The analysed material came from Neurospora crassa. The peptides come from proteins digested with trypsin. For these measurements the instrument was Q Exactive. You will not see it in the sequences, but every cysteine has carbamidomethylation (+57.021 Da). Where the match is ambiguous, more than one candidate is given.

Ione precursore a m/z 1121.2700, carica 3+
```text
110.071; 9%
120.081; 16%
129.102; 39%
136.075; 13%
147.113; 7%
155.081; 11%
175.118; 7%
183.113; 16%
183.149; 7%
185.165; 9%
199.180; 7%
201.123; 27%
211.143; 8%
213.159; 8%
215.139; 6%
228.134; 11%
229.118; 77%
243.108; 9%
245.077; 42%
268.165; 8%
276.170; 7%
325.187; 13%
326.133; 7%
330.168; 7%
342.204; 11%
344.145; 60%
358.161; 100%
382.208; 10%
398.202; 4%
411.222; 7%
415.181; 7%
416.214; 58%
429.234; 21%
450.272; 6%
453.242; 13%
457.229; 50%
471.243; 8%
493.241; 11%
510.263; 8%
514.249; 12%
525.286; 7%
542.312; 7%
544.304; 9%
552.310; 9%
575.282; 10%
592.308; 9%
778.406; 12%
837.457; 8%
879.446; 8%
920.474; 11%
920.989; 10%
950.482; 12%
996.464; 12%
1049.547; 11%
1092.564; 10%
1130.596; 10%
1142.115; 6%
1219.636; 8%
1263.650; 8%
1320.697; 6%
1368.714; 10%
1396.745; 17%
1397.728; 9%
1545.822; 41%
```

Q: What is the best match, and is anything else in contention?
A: {"IDEVLGPLNQVYFTVKPQTGIVATSFKPGDK": 0.99}

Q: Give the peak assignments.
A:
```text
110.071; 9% n/a
120.081; 16% Imm-F
129.102; 39% y1-H2O
136.075; 13% Imm-Y
147.113; 7% y1
155.081; 11% internal-GP
175.118; 7% n/a
183.113; 16% n/a
183.149; 7% internal-PL-CO
185.165; 9% internal-VL-CO
199.180; 7% n/a
201.123; 27% a2
211.143; 8% internal-PL
213.159; 8% internal-VL
215.139; 6% n/a
228.134; 11% internal-LN
229.118; 77% b2
243.108; 9% internal-NQ
245.077; 42% internal-DE
268.165; 8% internal-LGP
276.170; 7% internal-FK
325.187; 13% internal-PLN
326.133; 7% internal-DEV-H2O
330.168; 7% a3
342.204; 11% n/a
344.145; 60% internal-DEV
358.161; 100% b3
382.208; 10% internal-GPLN
398.202; 4% y4-H2O
411.222; 7% n/a
415.181; 7% n/a
416.214; 58% y4
429.234; 21% a4
450.272; 6% n/a
453.242; 13% internal-PLNQ
457.229; 50% b4
471.243; 8% n/a
493.241; 11% n/a
510.263; 8% n/a
514.249; 12% n/a
525.286; 7% y10++
542.312; 7% n/a
544.304; 9% y5
552.310; 9% b5-H2O
575.282; 10% n/a
592.308; 9% n/a
778.406; 12% y7
837.457; 8% b8
879.446; 8% y8
920.474; 11% n/a
920.989; 10% n/a
950.482; 12% y9
996.464; 12% n/a
1049.547; 11% y10
1092.564; 10% n/a
1130.596; 10% n/a
1142.115; 6% y21++
1219.636; 8% n/a
1263.650; 8% n/a
1320.697; 6% y13
1368.714; 10% n/a
1396.745; 17% y26++
1397.728; 9% n/a
1545.822; 41% y15
```

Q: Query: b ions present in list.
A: b2, b3, b4 and b8.

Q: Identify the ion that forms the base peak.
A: At m/z 358.161: b3, corresponding to the first 3 residues (IDE), charge 1+.